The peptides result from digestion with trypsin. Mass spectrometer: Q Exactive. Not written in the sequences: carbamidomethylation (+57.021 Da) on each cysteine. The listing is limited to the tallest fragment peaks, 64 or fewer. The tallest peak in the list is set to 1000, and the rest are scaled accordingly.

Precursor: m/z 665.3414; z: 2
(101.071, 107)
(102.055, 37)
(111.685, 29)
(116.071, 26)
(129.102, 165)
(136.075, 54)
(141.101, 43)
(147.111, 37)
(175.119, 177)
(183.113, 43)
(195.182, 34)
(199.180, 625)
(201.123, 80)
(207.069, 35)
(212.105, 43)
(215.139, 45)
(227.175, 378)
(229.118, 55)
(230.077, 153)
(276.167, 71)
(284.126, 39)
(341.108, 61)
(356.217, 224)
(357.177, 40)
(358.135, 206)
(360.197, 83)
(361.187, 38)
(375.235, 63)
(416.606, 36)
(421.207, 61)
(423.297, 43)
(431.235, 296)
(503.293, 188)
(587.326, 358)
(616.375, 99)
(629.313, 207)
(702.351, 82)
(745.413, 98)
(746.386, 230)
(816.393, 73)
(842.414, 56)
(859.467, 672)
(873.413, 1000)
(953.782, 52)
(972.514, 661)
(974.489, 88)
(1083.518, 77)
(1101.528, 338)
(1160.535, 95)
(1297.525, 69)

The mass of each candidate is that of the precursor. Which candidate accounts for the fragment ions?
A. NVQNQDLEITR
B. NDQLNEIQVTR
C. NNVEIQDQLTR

Answer: B

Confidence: secure
Fragment matches:
imm(Q): 101.071
imm(E): 102.055
y1: 175.119
b2: 230.077
y2: 276.167
b3-NH3: 341.108
int DQL: 357.177
b3: 358.135
y3: 375.235
y4: 503.293
y5: 616.375
y6: 745.413
y7: 859.467